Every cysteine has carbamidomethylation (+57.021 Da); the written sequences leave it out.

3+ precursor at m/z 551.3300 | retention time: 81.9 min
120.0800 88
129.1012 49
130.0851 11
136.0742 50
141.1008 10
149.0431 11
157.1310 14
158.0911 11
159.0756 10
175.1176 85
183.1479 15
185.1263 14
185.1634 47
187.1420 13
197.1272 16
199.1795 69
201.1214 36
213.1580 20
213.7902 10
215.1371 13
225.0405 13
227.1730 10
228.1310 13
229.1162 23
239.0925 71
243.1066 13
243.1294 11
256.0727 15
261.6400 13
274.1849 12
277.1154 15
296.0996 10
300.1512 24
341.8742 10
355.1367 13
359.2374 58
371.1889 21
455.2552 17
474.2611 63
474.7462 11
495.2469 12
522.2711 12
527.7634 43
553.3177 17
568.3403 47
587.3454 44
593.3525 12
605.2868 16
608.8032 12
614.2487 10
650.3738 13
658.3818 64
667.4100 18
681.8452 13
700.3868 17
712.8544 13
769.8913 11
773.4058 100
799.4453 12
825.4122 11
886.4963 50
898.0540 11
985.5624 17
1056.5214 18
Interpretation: LVQNLVVLDALDLAR
P(correct): 99%
PTMs: none; Molecular formula: C74H130N20O22; Mass error: +0.8 ppm; Bond coverage: 11 of 14; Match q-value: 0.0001; Neutral mass: 1650.968 Da; Order taken from the database: L1-V2, Q3-N4, L13-A14
Explained peaks: 175.1176: y(1), 359.2374: y(3), 474.2611: y(4), 587.3454: y(5), 658.3818: y(6), 773.4058: y(7), 886.4963: y(8), 985.5624: y(9), 213.1580: b(2), 455.2552: b(4), 568.3403: b(5), 667.4100: b(6), 158.0911: y(1)-NH3, 650.3738: b(6)-NH3, 185.1634: a(2), 300.1512: internal LDA

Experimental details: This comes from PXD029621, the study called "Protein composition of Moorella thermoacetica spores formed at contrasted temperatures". The biological material was derived from Moorella thermoacetica ATCC 39073. Conditions of this sample: strain: ATCC 39073; material: spores; treatment: sporulation at 55 °C; medium: meat liver agar; extract: total spore protein extract. The protease used was trypsin. MS instrument: Exactive Plus | fragmentation: HCD.